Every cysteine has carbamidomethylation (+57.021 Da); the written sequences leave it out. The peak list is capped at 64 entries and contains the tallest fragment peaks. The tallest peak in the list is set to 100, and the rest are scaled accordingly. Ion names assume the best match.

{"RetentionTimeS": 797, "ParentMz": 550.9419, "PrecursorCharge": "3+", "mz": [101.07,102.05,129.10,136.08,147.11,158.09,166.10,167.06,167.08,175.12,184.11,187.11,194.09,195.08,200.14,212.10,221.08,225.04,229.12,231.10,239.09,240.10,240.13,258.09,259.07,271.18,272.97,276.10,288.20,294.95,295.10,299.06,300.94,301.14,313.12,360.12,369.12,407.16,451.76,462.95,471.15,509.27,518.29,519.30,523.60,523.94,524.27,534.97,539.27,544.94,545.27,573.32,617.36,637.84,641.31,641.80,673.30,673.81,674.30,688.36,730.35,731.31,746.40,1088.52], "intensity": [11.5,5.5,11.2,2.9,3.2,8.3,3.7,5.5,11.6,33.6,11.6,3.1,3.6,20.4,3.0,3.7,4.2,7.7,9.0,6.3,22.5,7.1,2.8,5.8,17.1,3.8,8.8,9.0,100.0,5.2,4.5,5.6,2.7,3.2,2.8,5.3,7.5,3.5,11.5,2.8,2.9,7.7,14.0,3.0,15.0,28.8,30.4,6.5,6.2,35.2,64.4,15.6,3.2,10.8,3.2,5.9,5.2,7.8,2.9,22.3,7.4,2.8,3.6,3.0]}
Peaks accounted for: 101.07 = a1, 102.05 = Imm-E, 158.09 = y1-NH3, 175.12 = y1, 212.10 = b2-CH4SO, 229.12 = int EV, 231.10 = int TE, 258.09 = b2-H2O, 259.07 = b2-NH3, 271.18 = y2-NH3, 276.10 = b2, 288.20 = y2, 360.12 = b3-NH3, 451.76 = y7++, 509.27 = y8++, 518.29 = y4, 544.94 = p-H2O+++, 545.27 = p-NH3+++, 573.32 = y9++, 617.36 = y5, 637.84 = y10++, 673.30 = b11-H2O++, 673.81 = b11-H2O++ isotope, 688.36 = y11++, 746.40 = y6
Best match: QM[Oxidation]TEKDREVTEIR, 99%
Modifications: oxidation on M2
Formula: C66H115N21O26S
Calculated monoisotopic mass: 1649.8043 Da
Matched intensity: 59%
Backbone bonds with an ion: 10 of 12
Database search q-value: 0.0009
Precursor neutral mass: 1649.804 Da

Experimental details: Derived from Xenopus laevis. Experimental condition: material: egg extract replicating chromatin; fraction: band 08. Digestion was done with trypsin. Instrument: Orbitrap Fusion Lumos.